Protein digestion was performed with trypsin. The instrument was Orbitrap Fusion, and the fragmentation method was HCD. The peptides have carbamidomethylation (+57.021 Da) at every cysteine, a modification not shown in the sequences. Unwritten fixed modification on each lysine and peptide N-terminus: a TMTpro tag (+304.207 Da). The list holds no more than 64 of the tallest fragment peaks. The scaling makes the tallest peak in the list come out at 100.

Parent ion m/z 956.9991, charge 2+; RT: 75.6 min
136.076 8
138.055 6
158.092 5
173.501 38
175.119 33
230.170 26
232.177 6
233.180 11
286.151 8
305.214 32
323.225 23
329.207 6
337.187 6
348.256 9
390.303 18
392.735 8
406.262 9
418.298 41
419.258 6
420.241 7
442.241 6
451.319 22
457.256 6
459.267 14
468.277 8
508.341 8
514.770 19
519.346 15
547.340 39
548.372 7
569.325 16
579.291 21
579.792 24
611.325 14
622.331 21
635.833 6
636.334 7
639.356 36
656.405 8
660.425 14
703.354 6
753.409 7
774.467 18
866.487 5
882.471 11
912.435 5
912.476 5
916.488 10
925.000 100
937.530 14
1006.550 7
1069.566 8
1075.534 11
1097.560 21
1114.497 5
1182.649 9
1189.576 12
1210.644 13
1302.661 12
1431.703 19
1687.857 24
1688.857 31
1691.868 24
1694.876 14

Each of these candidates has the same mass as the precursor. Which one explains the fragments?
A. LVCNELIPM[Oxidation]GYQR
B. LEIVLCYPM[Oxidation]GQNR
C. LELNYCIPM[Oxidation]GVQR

C, sequence LELNYCIPM[Oxidation]GVQR. Matching b and y ions: 2 for A, 4 for B and 10 for C.

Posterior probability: 0.99
Fragment annotation:
m/z 136.076: Y immonium
m/z 158.092: y1-NH3
m/z 175.119: y1
m/z 286.151: y2-NH3
m/z 305.214: whole tag
m/z 390.303: a1
m/z 418.298: b1
m/z 442.241: y4-NH3
m/z 459.267: y4
m/z 519.346: a2
m/z 547.340: b2
m/z 639.356: y6-CH4SO
m/z 660.425: b3
m/z 703.354: y6
m/z 774.467: b4
m/z 912.476: y8-CH4SO
m/z 925.000: p-CH4SO++
m/z 937.530: b5
m/z 1069.566: a6
m/z 1075.534: y9-CH4SO
m/z 1097.560: b6
m/z 1182.649: a7
m/z 1189.576: y10-CH4SO
m/z 1210.644: b7
m/z 1302.661: y11-CH4SO
m/z 1431.703: y12-CH4SO